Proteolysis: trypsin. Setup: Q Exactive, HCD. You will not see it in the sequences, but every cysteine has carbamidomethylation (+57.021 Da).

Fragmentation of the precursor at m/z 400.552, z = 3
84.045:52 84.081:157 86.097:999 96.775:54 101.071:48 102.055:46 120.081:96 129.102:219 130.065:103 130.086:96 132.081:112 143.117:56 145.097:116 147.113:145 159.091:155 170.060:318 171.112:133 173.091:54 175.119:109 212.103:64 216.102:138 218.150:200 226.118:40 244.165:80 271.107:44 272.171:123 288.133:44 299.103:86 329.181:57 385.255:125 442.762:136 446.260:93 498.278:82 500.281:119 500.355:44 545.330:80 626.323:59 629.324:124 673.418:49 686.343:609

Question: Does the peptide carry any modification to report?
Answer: Negative.

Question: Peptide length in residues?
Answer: Residue count: 10.

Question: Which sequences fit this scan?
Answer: WEPNKVVEAK
Confidence: confident, 99%

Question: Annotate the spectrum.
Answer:
imm(E-18)	84.045
imm(K-17)	84.081
imm(E)	102.055
y(1)-18	129.102
y(1)-17	130.086
y(1)	147.113
imm(W)	159.091
y(2)	218.150
a(2)	288.133
y(3)-18	329.181
y(8)^2	442.762
y(4)	446.260
y(9)-18^2	498.278
y(5)	545.330
y(6)	673.418

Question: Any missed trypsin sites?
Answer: 1: after K5.

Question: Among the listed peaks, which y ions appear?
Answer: y1, y2, y4, y5, y6 and y8.